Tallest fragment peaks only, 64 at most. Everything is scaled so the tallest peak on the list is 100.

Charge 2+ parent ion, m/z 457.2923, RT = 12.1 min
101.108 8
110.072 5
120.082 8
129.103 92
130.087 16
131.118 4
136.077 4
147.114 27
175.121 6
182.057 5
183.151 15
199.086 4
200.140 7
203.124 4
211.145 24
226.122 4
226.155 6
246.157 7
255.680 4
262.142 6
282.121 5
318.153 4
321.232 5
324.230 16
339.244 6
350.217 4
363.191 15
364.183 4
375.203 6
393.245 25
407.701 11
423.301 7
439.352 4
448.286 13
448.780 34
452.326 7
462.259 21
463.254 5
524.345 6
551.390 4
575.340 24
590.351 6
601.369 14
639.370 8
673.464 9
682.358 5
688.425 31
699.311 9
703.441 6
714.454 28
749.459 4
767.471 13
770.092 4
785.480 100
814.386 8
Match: KPLIVTDK (0.99)
Mods: none | Calculated monoisotopic mass: 912.5644 Da | Error: +6.2 ppm | Matched intensity: 73% | Backbone bonds with an ion: 7 of 7 | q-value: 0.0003 | Termini: one end was not made by the enzyme | Order not fixed by the main ion series: none
Fragment annotation: 785.480 (y7) | 129.103 (y1-H2O) | 448.780 (p-NH3²⁺) | 688.425 (y6) | 147.114 (y1) | 393.245 (y7²⁺) | 575.340 (y5) | 211.145 (int PL) | 462.259 (y4) | 130.087 (y1-NH3) | 324.230 (int PLI) | 363.191 (y3) | 183.151 (int PL-CO) | 767.471 (b7) | 448.286 (p-H2O²⁺) | 101.108 (a1) | 639.370 (int PLIVTD) | 452.326 (b4) | 423.301 (int PLIV) | 339.244 (b3) | 262.142 (y2) | 226.155 (b2) | 524.345 (int PLIVT) | 321.232 (b3-H2O) | 749.459 (b7-H2O) | 551.390 (b5)

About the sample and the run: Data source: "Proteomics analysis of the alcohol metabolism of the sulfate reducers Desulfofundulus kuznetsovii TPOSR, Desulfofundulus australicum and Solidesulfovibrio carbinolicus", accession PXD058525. Label-free proteomics of sulfate-reducing bacteria grown on different alcohols as electron donors, with lactate as a non-alcohol control, to identify the alcohol dehydrogenases and aldehyde oxidoreductases used. Desulfofundulus kuznetsovii TPOSR was grown on methanol, ethanol, propanediols, butanol, pentanol and heptanol, with and without cobalt and vitamin B12. Desulfofundulus australicum and Solidesulfovibrio carbinolicus were grown on methanol, ethanol and lactate, in biological triplicates. Recorded for this sample: material: cells; genotype: wild type; treatment: electron donor: methanol; dose: 20 mM; medium: sulfate basal medium with cobalt and vitamin B12; time: mid-exponential phase. Enzymatic digestion was performed using trypsin. Recorded with HCD fragmentation (instrument: Orbitrap Exploris 480).